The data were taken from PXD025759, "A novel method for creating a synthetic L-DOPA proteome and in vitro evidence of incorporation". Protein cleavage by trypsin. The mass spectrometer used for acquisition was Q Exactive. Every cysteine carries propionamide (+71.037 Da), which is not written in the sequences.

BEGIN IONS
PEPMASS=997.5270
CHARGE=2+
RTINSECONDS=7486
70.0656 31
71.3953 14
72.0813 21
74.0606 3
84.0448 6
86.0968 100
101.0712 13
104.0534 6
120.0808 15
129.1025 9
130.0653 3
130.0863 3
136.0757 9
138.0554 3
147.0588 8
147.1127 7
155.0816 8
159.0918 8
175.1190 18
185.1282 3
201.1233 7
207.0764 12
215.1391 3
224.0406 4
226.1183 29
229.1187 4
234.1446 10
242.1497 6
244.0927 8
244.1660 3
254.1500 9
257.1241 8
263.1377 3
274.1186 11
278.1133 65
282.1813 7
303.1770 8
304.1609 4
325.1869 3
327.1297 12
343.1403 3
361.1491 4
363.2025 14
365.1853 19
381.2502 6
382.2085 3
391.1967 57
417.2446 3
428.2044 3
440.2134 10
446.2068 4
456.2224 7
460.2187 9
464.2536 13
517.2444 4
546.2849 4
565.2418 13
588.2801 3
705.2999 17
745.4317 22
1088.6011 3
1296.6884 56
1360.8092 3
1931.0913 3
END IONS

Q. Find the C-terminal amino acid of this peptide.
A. Lysine, symbol K.

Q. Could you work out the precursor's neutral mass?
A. That works out to 1993.039 Da: (m/z − 1.00728) × 2.

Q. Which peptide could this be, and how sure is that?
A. (carb)-YAICSALAASALPALVMSK (prob. 90%)

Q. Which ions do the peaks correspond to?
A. y1 147.1127 | y2 234.1446 | y3 365.1853 | y4 464.2536 | y7 745.4317 | b1 207.0764 | b2 278.1133 | b3 391.1967 | b4 565.2418 | y1-18 129.1025 | y1-17 130.0863 | b6-18 705.2999 | a3 363.2025 | int(AI) 185.1282 | int(ALP) 282.1813 | int(PALV) 381.2502 | int(AICS) 446.2068 | imm(P) 70.0656 | imm(V) 72.0813 | imm(L/I) 86.0968 | imm(M) 104.0534 | imm(Y) 136.0757